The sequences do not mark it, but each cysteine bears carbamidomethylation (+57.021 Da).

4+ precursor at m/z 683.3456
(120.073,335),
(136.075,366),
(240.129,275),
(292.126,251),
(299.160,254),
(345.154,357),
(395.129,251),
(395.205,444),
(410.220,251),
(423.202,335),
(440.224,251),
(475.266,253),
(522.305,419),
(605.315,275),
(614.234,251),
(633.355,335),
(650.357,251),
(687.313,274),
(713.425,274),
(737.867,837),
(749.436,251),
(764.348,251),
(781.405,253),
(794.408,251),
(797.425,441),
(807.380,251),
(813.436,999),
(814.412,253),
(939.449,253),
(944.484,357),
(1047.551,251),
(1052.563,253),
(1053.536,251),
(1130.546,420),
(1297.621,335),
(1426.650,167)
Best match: GLDHLLDENRVPDLAQMYQLFSR 90%
PTMs: none
Elemental formula: C120H188N34O37S
Share of listed intensity explained: 36%
Source protein: Cullin-4A (CUL4A, Q13619)
Protein positions: 306-328
Taxon: Homo sapiens
What each peak is:
- 522.31: y4
- 650.36: y5
- 813.44: y6
- 944.48: y7
- 423.20: b4
- 737.87: b13^2+
- 794.41: b14^2+
- 395.21: a4
- 136.08: imm Y

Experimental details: Organism of origin: Homo sapiens. The sample: strain: 201B7 induced pluripotent stem cell line (passage 32); material: cell lysate tryptic digest. Proteins were digested with trypsin. Acquisition instrument: TripleTOF 5600.